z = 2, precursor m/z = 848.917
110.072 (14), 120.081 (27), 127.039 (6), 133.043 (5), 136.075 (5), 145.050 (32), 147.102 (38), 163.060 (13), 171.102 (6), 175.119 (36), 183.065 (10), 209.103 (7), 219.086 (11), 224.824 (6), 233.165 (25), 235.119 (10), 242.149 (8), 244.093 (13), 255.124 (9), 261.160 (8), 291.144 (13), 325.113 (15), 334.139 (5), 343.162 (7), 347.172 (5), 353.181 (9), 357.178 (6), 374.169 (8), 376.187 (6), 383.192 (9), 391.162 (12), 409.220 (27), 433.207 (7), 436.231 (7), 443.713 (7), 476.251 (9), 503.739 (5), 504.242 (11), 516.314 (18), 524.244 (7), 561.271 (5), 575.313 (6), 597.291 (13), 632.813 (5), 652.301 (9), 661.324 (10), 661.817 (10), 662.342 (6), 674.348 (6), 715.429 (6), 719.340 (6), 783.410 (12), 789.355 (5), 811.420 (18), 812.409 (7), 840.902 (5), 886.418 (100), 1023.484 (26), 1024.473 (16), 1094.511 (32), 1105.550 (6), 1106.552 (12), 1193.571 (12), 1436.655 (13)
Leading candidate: FLDGAVAHPHQDFSR
Est. probability: 0.99
Modified residues: none; Monoisotopic mass: 1695.8118 Da; Matched intensity: 61%; Bond coverage: 12 of 14; Species: Chlamydomonas reinhardtii; Observed mass: 1695.819 Da; Order not shown by the fragments: F1-L2, F13-S14
Peak identities:
110.072 14 Imm-H
120.081 27 Imm-F
127.039 6 none
133.043 5 none
136.075 5 none
145.050 32 none
147.102 38 none
163.060 13 none
171.102 6 none
175.119 36 y1
183.065 10 none
209.103 7 internal AH
219.086 11 none
224.824 6 none
233.165 25 a2
235.119 10 internal HP
242.149 8 internal AVA
244.093 13 internal QD
255.124 9 none
261.160 8 b2
291.144 13 none
325.113 15 none
334.139 5 none
343.162 7 internal DGAV
347.172 5 none
353.181 9 none
357.178 6 internal LDGA
374.169 8 none
376.187 6 b3
383.192 9 none
391.162 12 internal QDF
409.220 27 y3
433.207 7 b4
436.231 7 none
443.713 7 y7^2
476.251 9 a5
503.739 5 none
504.242 11 b5
516.314 18 none
524.244 7 y4
561.271 5 none
575.313 6 none
597.291 13 y10^2
632.813 5 y11^2
652.301 9 y5
661.324 10 y12^2
661.817 10 none
662.342 6 none
674.348 6 b7
715.429 6 none
719.340 6 none
783.410 12 a8
789.355 5 y6
811.420 18 b8
812.409 7 none
840.902 5 none
886.418 100 y7
1023.484 26 y8
1024.473 16 none
1094.511 32 y9
1105.550 6 none
1106.552 12 none
1193.571 12 y10
1436.655 13 y13

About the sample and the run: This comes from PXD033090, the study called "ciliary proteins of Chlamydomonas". Species: Chlamydomonas reinhardtii. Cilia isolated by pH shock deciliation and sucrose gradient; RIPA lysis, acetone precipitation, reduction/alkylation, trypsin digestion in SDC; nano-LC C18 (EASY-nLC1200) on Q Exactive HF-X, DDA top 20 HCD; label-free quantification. Experimental condition: strain: 21gr (CC-1690, mt+); genotype: wild type; material: cilia. The sample was digested using trypsin. The spectra were recorded with HCD fragmentation.